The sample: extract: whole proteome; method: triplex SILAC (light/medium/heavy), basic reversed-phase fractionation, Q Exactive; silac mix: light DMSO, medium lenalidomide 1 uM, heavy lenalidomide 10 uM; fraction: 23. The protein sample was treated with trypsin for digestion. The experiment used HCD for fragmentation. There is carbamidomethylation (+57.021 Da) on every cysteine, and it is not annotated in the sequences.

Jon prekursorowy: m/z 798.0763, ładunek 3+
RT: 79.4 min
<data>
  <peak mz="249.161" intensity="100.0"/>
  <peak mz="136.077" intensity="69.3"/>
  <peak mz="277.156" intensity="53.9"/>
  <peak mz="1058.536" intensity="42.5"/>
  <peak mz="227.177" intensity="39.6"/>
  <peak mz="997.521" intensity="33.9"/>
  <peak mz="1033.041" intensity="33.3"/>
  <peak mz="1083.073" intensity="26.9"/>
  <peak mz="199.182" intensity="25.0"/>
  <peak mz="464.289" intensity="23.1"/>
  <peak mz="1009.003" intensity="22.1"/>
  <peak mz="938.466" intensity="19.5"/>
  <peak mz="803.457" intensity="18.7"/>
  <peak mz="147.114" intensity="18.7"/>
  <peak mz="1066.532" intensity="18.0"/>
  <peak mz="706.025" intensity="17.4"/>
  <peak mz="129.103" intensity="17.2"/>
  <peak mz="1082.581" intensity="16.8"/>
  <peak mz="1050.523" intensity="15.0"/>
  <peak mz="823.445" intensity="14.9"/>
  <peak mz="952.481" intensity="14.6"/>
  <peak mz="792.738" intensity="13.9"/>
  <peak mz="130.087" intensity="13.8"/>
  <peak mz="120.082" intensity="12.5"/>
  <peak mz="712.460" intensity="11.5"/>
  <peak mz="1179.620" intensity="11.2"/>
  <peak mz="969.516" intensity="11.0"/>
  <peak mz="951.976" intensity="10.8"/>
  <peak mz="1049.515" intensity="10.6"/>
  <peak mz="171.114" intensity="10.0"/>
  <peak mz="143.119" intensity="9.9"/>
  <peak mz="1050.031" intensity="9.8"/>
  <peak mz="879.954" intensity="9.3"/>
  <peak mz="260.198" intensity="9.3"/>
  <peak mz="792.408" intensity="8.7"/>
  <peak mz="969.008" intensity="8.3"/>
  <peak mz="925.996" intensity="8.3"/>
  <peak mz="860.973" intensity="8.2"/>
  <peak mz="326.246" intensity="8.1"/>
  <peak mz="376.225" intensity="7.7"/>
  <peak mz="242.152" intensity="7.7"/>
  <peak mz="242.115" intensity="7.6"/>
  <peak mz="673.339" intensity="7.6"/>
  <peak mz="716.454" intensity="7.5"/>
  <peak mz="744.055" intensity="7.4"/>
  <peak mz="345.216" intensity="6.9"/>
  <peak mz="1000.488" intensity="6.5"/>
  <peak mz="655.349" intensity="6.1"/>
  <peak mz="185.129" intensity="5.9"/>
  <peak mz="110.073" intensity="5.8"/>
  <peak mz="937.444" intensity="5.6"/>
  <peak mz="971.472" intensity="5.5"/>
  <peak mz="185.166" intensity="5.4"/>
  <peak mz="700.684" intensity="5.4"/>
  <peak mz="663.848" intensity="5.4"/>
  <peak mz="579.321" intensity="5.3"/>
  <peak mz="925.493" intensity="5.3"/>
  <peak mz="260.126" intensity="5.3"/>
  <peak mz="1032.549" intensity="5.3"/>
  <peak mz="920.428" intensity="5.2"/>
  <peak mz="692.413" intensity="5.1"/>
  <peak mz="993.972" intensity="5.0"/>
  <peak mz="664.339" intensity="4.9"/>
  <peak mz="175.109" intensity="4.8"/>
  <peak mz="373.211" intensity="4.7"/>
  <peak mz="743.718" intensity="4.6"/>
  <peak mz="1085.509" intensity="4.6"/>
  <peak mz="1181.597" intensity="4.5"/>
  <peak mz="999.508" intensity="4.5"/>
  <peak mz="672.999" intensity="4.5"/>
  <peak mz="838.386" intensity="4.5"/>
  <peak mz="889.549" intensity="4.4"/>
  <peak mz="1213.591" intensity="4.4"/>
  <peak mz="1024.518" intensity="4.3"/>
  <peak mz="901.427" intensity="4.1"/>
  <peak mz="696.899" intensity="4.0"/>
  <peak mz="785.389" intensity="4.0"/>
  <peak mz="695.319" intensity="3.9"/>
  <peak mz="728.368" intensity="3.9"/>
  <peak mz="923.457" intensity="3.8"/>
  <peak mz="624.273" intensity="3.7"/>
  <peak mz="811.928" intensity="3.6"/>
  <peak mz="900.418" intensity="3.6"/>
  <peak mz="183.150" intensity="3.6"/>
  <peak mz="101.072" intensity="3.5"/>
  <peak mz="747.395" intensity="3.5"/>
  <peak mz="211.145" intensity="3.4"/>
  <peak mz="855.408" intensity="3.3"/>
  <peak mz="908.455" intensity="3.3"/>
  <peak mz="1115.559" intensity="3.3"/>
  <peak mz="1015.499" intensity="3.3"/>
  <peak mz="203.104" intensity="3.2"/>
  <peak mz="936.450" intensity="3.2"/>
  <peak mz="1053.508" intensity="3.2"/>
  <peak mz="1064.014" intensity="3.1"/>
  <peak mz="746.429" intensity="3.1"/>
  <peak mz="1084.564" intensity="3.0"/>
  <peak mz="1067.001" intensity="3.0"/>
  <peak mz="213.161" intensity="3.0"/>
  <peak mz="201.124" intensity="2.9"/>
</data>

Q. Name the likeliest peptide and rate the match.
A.
- YIVNGSHEANKLQDMLDGFIK (99%)

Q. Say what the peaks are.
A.
  101.072 imm. Q
  110.073 imm. H
  120.082 imm. F
  129.103 y1-18
  130.087 y1-17
  136.077 imm. Y
  147.114 y1
  185.166 internal IV-28
  213.161 internal IV
  242.152 internal LQ
  249.161 a2
  260.198 y2
  277.156 b2
  376.225 b3
  464.289 y4
  579.321 y5
  663.848 b12^2
  672.999 y18^3
  673.339 y18^3 M+1
  692.413 y6
  706.025 y19^3
  743.718 y20^3
  744.055 y20^3 M+1
  785.389 b14^2
  792.408 p-17^3
  792.738 p-17^3 M+1
  823.445 y7
  879.954 y15^2
  900.418 b8
  901.427 b8 M+1
  923.457 y16^2
  938.466 y8
  951.976 y17^2
  952.481 y17^2 M+1
  971.472 b9
  1000.488 y18-17^2
  1009.003 y18^2
  1049.515 y9-17
  1050.031 y19-17^2
  1058.536 y19^2
  1066.532 y9
  1067.001 b19^2
  1085.509 b10
  1179.620 y10
  1213.591 b11